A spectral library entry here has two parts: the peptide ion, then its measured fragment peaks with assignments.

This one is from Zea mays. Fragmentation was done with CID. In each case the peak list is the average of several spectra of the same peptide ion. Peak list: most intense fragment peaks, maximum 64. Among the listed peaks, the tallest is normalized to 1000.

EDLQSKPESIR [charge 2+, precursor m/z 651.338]
601.319 [1000] <y5>
816.444 [664] <y7>
642.328 [587] <p-H2O(2+)>
642.818 [287] <p-NH3(2+)>
729.410 [284] <y6>
529.296 [263] <y9(2+)>
245.072 [231] <b2>
486.210 [230] <b4>
813.443 [205]
945.511 [192]
573.239 [171] <b5>
1088.455 [155]
944.507 [148] <y8>
643.807 [132]
587.811 [126]
344.193 [124] <internal QSK>
472.755 [120] <y8(2+)>
701.335 [112] <b6>
375.229 [108] <y3>
927.433 [100] <b8>
927.474 [100] <y8-NH3>
634.139 [83]
463.731 [82]
328.181 [81]
586.374 [74]
646.486 [70]
375.180 [67]
658.323 [67]
729.345 [65]
579.278 [64]
634.802 [63]
596.603 [61]
665.321 [60]
559.295 [60]
630.275 [60]
589.243 [59]
633.269 [58]
464.243 [56] <y8-NH3(2+)>
368.135 [56]
498.219 [55]
504.272 [55] <y4>
641.346 [55]
711.407 [53] <y6-H2O>
440.247 [53]
522.217 [53]
524.212 [53]
358.151 [52] <b3>
602.169 [51]
574.249 [50] <b5 13C>
641.766 [50]
277.166 [50]
288.200 [50] <y2>
425.200 [50]
1089.530 [49]
523.201 [49]
1104.500 [48]
633.809 [48]
460.153 [47]
286.096 [47]
446.639 [46]
602.777 [44]
555.239 [44] <b5-H2O>
585.759 [43]
895.248 [43]
Assignment confidence: 0.99

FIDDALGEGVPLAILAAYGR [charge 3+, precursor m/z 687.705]
650.352 [1000] <y6>
834.472 [751] <y8>
537.269 [731] <y5>
763.436 [506] <y7>
1044.607 [473] <y10>
466.232 [466] <y4>
466.260 [418]
1017.481 [409] <b10>
522.804 [365] <y10(2+)>
562.243 [325] <b5>
918.414 [308] <b9>
367.186 [299]
875.471 [233]
762.390 [214]
861.394 [209] <b8>
544.236 [200] <b5-H2O>
732.347 [195] <b7>
805.323 [181]
947.550 [176] <y9>
757.335 [166]
449.158 [164]
764.430 [157] <y7 13C>
395.198 [156] <y3>
428.242 [140]
675.326 [132] <b6>
632.313 [128]
558.776 [127]
789.368 [100]
533.286 [71]
Assignment confidence: 0.99

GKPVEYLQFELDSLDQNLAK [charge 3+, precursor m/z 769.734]
688.352 [1000] <y6>
1003.491 [916] <y9>
888.468 [724] <y8>
801.436 [486] <y7>
915.482 [471] <b8>
1116.575 [397] <y10>
596.297 [351] <b10(2+)>
787.423 [346] <b7>
1191.587 [297] <b10>
1062.541 [274] <b9>
674.339 [232] <b6>
710.351 [229] <b12(2+)>
653.339 [195] <b11(2+) 13C>
730.365 [184] <internal PVEYLQ>
573.329 [160] <y5>
848.387 [160]
558.789 [151] <y10(2+)>
652.835 [145] <b11(2+)>
445.270 [145] <y4>
531.772 [144] <b9(2+)>
754.367 [142] <b13(2+) 13C>
1006.484 [138]
753.867 [131] <b13(2+)>
697.346 [130] <y12(2+) 13C>
582.300 [129]
744.860 [124] <b13-H2O(2+)>
511.278 [122] <b5>
638.840 [117]
517.779 [111]
489.224 [106] <internal PVEY>
877.435 [104]
1061.521 [101] <y18(2+)>
1246.620 [98] <y11 13C>
899.446 [96]
1045.514 [96] <b18(2+)>
985.477 [91] <y9-H2O>
1245.619 [90] <y11>
696.845 [86] <y12(2+)>
763.717 [84] <p-H2O(3+)>
666.991 [83]
602.308 [72] <internal PVEYL>
458.745 [72]
1098.566 [68] <y10-H2O>
Assignment confidence: 0.99

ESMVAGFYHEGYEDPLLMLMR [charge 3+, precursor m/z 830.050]
1021.468 [1000] <y17(2+)>
985.947 [701] <y16(2+)>
873.492 [456] <y7>
887.452 [427]
550.274 [403] <y4>
1070.996 [365] <y18(2+)>
663.358 [332] <y5>
401.178 [315]
500.211 [313] <b5-H2O>
429.171 [294] <b4-H2O>
817.417 [287]
716.370 [274]
518.220 [260] <b5>
816.410 [257]
330.106 [245] <b3-H2O>
988.520 [240] <y8>
437.249 [234] <y7(2+)>
348.115 [214] <b3>
447.186 [212] <b4>
1136.520 [189] <y19(2+)>
823.055 [164]
618.779 [142]
884.393 [128] <y14(2+) 13C>
704.299 [128] <b7-H2O>
1124.481 [121]
1098.400 [120]
883.903 [105] <y14(2+)>
776.441 [104] <y6>
802.370 [97] <y13(2+)>
Assignment confidence: 0.99

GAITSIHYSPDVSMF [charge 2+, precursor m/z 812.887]
930.450 [1000] <b9>
655.812 [960] <b13-H2O(2+)>
1241.602 [641] <b12>
664.817 [593] <b13(2+)>
1142.523 [530] <b11>
695.296 [529] <y6>
430.221 [465] <b5>
1329.642 [409] <b13 13C>
680.363 [400] <b7>
572.266 [380]
297.117 [372] <y2>
621.302 [360] <b12(2+)>
814.867 [323]
814.888 [311]
1328.640 [308] <b13>
843.423 [281] <b8>
1311.625 [276]
715.359 [267]
768.317 [261]
646.800 [259]
804.376 [259] <p-NH3(2+)>
714.332 [232]
384.152 [232] <y3>
815.142 [229]
786.324 [217]
814.914 [217]
803.862 [214] <p-H2O(2+)>
543.307 [213] <b6>
749.328 [211]
873.447 [205]
343.197 [202] <b4>
1087.559 [198]
390.101 [191]
681.319 [188]
901.396 [182]
718.344 [179]
962.463 [179]
1082.455 [175] <y9>
1196.526 [173]
885.376 [173]
1070.472 [173]
806.376 [171]
599.184 [165]
738.324 [165]
738.352 [165]
773.374 [159]
284.158 [155]
727.309 [155]
497.209 [153]
1079.557 [152]
603.316 [151]
737.349 [150]
790.320 [149]
634.799 [148]
712.834 [147]
781.341 [147]
623.312 [145]
983.419 [142]
381.174 [141]
743.154 [141]
600.367 [140]
887.451 [139]
550.243 [137]
643.258 [136]
Assignment confidence: 0.99